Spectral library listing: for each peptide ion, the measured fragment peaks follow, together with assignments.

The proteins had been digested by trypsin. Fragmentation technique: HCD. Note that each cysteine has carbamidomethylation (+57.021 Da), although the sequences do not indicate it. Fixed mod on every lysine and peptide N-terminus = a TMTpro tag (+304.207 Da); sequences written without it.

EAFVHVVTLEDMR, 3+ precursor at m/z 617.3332
110.072 <1000> [Imm-H]
120.081 <80> [Imm-F]
158.093 <30> [y1-NH3]
166.061 <16>
174.070 <16>
175.119 <97> [y1]
187.144 <16> [internal TL-CO]
209.140 <87> [internal VH-CO]
215.139 <20> [internal TL]
237.135 <64> [internal VH]
289.133 <44> [y2-NH3]
306.160 <552> [y2]
318.193 <23>
336.203 <20> [internal VHV]
358.161 <18> [internal LED]
404.160 <17> [y3-NH3]
421.187 <42> [y3]
422.754 <17>
430.752 <36>
434.257 <66> [b1]
444.749 <209> [b5++]
494.283 <49> [b6++]
505.295 <173> [b2]
543.818 <18> [b7++]
550.230 <16> [y4]
585.336 <27> [b8-H2O++]
624.368 <71> [a3]
651.360 <32>
652.363 <465> [b3]
663.314 <35> [y5]
723.437 <73> [a4]
750.429 <35>
751.431 <602> [b4]
764.361 <156> [y6]
845.418 <18> [y7-H2O]
863.430 <327> [y7]
888.490 <19> [b5]
962.499 <188> [y8]
1099.557 <71> [y9]
1198.626 <16> [y10]
Confidence: almost certain

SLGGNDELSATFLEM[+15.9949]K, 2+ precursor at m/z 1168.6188
230.170 <494>
233.181 <157>
305.214 <461> [intact tag]
364.252 <149> [a1]
388.288 <221>
392.247 <972> [b1]
451.320 <475> [y1]
461.305 <199>
505.331 <329> [b2]
530.363 <214>
534.358 <461> [a3]
562.353 <194> [b3]
598.356 <221> [y2]
663.400 <342> [y3-CH4SO]
727.398 <186> [y3]
733.418 <160> [b5]
758.510 <469>
776.484 <238> [y4-CH4SO]
840.481 <115> [y4]
848.444 <516> [b6]
896.943 <121>
923.552 <178> [y5-CH4SO]
973.047 <153>
977.487 <472> [b7]
987.552 <116> [y5]
1024.601 <220> [y6-CH4SO]
1090.570 <374> [b8]
1095.638 <132> [y7-CH4SO]
1136.620 <1000> [parent-CH4SO++]
1159.604 <171> [parent-H2O++]
1177.604 <261> [b9]
1182.669 <228> [y8-CH4SO]
1230.630 <119> [b10-H2O]
1248.641 <213> [b10]
1349.689 <170> [b11]
1496.753 <140> [b12]
1609.844 <170> [b13]
1738.885 <157> [b14]
2112.096 <168>
2115.112 <165>
Confidence: almost certain

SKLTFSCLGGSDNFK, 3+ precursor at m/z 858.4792
230.170 <563>
233.181 <124>
305.215 <347> [intact tag]
323.225 <152>
376.288 <274>
388.288 <126>
392.246 <90> [b1]
404.283 <812>
451.320 <1000> [y1]
517.367 <515>
519.844 <117> [b4++]
550.389 <269>
593.378 <118> [b5++]
598.389 <162> [y2]
636.895 <134> [b6++]
664.436 <322>
671.404 <93>
702.912 <210>
706.478 <109>
712.431 <210> [y3]
716.910 <209> [b7++]
751.467 <173>
763.500 <823>
801.962 <94> [b9++]
838.500 <108>
878.528 <253>
953.527 <498>
965.560 <181>
971.512 <94> [y6]
1028.534 <269> [y7]
1052.592 <239>
1067.571 <96>
1166.639 <189>
1199.659 <211>
1208.654 <176>
1265.708 <161>
1312.745 <216>
1555.885 <194>
1558.896 <255>
1560.903 <349>
Confidence: almost certain